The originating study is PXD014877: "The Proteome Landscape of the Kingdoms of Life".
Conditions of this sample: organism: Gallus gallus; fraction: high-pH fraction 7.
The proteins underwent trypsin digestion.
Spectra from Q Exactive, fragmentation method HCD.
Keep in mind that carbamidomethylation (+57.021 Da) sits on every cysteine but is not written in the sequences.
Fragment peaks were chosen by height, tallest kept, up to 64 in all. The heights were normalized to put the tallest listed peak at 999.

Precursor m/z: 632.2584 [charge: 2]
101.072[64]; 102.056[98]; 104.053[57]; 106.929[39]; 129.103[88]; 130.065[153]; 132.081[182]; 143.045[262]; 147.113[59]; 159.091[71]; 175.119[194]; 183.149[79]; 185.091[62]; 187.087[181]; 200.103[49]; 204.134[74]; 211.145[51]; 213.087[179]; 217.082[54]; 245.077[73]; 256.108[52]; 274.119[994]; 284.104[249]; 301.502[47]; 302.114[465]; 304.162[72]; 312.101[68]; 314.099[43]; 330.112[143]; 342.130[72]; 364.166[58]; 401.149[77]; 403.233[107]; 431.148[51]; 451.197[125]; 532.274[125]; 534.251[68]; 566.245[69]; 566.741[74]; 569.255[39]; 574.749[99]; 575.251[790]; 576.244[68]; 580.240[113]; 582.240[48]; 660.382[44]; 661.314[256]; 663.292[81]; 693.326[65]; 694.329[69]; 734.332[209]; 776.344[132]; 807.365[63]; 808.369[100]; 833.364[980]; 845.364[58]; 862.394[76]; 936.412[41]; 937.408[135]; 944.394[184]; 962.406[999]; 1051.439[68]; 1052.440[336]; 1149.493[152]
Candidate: DWEGDEEVER
Conf.: 0.99
Competing matches: nothing close
Share of listed intensity explained: 50%
Cleavages seen: 9 of 9
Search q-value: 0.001
Organism: Gallus gallus
Precursor neutral mass: 1262.502 Da
Residues the ladder does not order: none
Explained peaks: [(102.056, "Imm-E"), (159.091, "Imm-W"), (175.119, "y1"), (217.082, "DE-CO internal"), (245.077, "DE internal"), (274.119, "a2"), (284.104, "b2-H2O"), (302.114, "b2"), (304.162, "y2"), (403.233, "y3"), (532.274, "y4"), (574.749, "y9++"), (661.314, "y5"), (776.344, "y6"), (833.364, "y7"), (944.394, "y8-H2O"), (962.406, "y8")]
Apparently also in the isolation window: LPDENLESCGK, 2+, precursor 631.29. Ions: y1 147.113, y2 204.134, b2 211.145, y3 364.166, y4 451.197, b5 569.255, y5 580.240, y6 693.326, y7 807.365, y8 936.412, y9 1051.439